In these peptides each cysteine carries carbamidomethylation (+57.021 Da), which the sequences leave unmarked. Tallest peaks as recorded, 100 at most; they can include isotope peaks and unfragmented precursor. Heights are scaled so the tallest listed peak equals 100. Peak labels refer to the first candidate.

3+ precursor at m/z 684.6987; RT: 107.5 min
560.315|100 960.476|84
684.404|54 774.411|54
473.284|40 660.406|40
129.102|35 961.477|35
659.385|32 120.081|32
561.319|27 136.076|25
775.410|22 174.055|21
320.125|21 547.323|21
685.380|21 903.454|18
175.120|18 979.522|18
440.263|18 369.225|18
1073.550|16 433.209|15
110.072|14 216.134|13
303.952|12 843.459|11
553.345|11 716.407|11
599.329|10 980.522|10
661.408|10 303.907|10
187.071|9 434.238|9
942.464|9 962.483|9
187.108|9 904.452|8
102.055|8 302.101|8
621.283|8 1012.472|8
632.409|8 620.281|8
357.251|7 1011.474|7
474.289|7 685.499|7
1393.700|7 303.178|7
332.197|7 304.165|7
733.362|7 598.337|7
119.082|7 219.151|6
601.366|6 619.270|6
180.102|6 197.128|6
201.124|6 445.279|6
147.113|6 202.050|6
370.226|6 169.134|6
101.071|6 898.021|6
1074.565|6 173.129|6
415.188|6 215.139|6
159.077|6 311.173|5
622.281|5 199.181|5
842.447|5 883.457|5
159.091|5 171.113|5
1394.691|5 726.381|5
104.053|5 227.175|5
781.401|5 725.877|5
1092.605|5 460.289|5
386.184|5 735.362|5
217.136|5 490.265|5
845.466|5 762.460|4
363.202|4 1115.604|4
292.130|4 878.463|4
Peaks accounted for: 101.071 is Imm-Q, 102.055 is Imm-E, 120.081 is Imm-F, 159.077 is internal GE-CO, 159.091 is Imm-W, 171.113 is internal IG, 175.120 is y(1), 187.071 is internal GE, 187.108 is internal VS, 197.128 is internal IT-H2O, 199.181 is internal LI-CO, 215.139 is internal IT, 216.134 is b(2), 217.136 is b(2) isotope, 227.175 is internal LI, 292.130 is internal TW[Dioxidation]-CO, 302.101 is internal GED, 303.178 is y(2), 320.125 is internal TW[Dioxidation], 332.197 is internal FAL, 363.202 is b(3), 433.209 is internal ITW[Dioxidation], 434.238 is b(4), 445.279 is internal FALI, 460.289 is internal KFAL, 473.284 is y(4), 474.289 is y(4) isotope, 490.265 is b(8)++, 547.323 is b(5), 560.315 is y(5), 561.319 is y(5) isotope, 632.409 is a(6), 659.385 is y(6), 660.406 is b(6), 661.408 is b(6) isotope, 774.411 is y(7), 775.410 is y(7) isotope, 781.401 is b(14)-H2O++, 903.454 is y(8), 904.452 is y(8) isotope, 942.464 is y(9)-H2O, 960.476 is y(9), 961.477 is y(9) isotope, 962.483 is y(9) 2nd isotope, 979.522 is b(8), 980.522 is b(8) isotope, 1073.550 is y(10), 1092.605 is b(9), 1393.700 is b(12)
Candidate sequences:
1) SKFALITW[Dioxidation]IGEDVSGLQR [high, 90%]
Molecular formula: C92H146N24O29 | Theoretical neutral mass: 2051.0688 Da | Mass error: +2.7 ppm | Matched intensity: 62% | Bonds covered: 14 of 17 | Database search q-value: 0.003 | Taxon: Mus musculus | Neutral mass: 2051.074 Da | Residues the ladder does not order: S1-K2, T7-W8, G15-L16

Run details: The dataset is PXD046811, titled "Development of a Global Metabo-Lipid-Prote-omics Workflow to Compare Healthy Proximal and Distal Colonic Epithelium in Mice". The sample was obtained from Mus musculus. The sample: genotype: wild type; health: healthy. Peptides were produced with trypsin as the protease. Fragmentation by HCD; spectra measured on Q Exactive HF-X.